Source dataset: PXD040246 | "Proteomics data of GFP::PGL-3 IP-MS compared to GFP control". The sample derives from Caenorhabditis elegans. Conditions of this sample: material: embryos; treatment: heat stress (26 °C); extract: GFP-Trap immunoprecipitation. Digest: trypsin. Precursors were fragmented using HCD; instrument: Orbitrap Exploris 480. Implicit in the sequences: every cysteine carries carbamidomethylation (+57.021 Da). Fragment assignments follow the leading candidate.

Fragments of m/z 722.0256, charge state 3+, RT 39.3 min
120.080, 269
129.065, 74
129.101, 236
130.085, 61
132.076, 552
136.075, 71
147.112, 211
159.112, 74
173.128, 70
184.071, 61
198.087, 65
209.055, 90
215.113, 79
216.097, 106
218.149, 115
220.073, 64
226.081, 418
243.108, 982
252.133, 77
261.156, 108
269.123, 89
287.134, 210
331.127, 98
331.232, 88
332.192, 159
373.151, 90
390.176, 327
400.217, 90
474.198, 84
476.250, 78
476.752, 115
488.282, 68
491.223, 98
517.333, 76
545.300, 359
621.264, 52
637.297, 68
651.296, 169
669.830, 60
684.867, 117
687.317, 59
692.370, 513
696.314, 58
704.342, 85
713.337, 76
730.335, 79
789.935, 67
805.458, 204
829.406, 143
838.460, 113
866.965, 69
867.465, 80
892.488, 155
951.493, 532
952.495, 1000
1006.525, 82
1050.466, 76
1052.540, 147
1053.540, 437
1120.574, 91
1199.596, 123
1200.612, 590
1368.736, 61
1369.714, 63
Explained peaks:
120.080: imm(F)
129.101: y1-H2O
130.085: y1-NH3
147.112: y1
261.156: y2
269.123: b3-H2O
287.134: b3
332.192: y3
400.217: b4
488.282: y5
545.300: y6
692.370: y7
730.335: b7
805.458: y8
829.406: b8
892.488: y9
1006.525: y10
1120.574: y11
Rank 1: ASQLSENVSQNNSLFGGVANK (99%)
Theoretical neutral mass: 2163.0556 Da
Precursor error: -0.3 ppm
Protein's organism: Caenorhabditis elegans
Neutral mass: 2163.055 Da
Order not shown by the fragments: A1-Q3, S5-N7, S9-Q10, G17-V18